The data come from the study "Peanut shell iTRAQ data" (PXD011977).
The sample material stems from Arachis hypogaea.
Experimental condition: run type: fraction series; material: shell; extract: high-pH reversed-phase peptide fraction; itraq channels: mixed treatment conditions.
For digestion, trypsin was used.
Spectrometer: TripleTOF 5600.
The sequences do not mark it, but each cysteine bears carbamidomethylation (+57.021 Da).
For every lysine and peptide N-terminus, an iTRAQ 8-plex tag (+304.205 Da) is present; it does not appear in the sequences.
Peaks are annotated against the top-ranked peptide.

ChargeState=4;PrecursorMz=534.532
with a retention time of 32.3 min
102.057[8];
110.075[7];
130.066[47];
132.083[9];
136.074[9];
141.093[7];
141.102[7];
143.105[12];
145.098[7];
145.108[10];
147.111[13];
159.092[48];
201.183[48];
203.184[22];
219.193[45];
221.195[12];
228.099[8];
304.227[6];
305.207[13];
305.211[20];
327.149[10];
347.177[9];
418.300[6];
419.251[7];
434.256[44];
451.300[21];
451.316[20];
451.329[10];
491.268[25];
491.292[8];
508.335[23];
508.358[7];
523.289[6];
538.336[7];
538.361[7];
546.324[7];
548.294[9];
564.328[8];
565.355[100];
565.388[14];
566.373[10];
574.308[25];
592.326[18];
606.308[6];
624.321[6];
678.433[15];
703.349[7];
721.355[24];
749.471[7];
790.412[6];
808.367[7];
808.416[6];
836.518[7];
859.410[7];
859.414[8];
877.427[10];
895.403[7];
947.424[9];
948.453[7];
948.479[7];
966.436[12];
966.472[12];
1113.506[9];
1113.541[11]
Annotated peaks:
y1 +K	451.32
y2 +G	508.34
y3 +G	565.36
y4 +L	678.43
y5 +A	749.47
y6 +S	836.52
b1 +E	434.26
b2 +G	491.27
b3 +T	592.33
b4 +E	721.36
b7 +SSA	966.47
b8 +F	1113.54
b3-H2O	574.31
b4-H2O	703.35
b6-H2O	877.43
b7-H2O	948.45
a3	564.33
imm. W	159.09
tag ion	305.21
Assignment: EGTESSAFWSALGGK (confident)
Formula: C81[13C]14H147N23[15N]2O30 | Calculated mass: 2134.1156 Da | From protein: HP domain-containing protein (Ahy_A03g015563, A0A445E0T2) | Position in protein: 594-608 | Measured neutral mass: 2134.099 Da | Order taken from the database: S5-A7